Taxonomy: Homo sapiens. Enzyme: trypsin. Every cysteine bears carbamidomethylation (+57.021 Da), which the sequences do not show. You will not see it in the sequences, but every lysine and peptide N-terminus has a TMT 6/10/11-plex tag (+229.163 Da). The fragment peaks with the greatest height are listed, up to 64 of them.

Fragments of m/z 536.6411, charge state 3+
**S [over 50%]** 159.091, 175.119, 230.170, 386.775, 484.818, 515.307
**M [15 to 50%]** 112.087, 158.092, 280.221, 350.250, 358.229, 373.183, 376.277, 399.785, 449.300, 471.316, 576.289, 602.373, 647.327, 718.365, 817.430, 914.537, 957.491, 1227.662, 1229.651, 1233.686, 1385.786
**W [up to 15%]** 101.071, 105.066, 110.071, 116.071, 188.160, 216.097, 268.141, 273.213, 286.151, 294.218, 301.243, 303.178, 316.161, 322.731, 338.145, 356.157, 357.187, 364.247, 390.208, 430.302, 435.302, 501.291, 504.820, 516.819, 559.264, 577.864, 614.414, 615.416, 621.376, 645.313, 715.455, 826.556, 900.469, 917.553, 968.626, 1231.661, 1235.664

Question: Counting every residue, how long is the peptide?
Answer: Its length is 10 residues.

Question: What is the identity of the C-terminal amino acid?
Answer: It is arginine (R).

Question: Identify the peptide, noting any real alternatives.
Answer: KGM[+15.9949]VAAWSQR (99%)

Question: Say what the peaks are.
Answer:
- 175.12: y1
- 303.18: y2
- 390.21: y3
- 576.29: y4
- 647.33: y5
- 718.37: y6
- 817.43: y7
- 294.22: b1(2+)
- 322.73: b2(2+)
- 516.82: b6(2+)
- 158.09: y1-17
- 286.15: y2-17
- 373.18: y3-17
- 559.26: y4-17
- 900.47: y8-64
- 957.49: y9-64
- 826.56: b4-64
- 968.63: b6-64
- 515.31: parent-64(3+)
- 101.07: imm. Q
- 112.09: imm. R-17
- 159.09: imm. W
- 230.17: whole tag

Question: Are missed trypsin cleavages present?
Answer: 1 missed, following K1.

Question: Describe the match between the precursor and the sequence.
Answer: Since the calculated m/z is 536.6413, the error works out to -0.3 ppm.

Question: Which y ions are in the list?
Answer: y1, y2, y3, y4, y5, y6 and y7.

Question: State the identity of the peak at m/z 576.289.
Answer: The ion observed at m/z 576.289 is y4. It represents the last 4 residues (WSQR), charge 1+.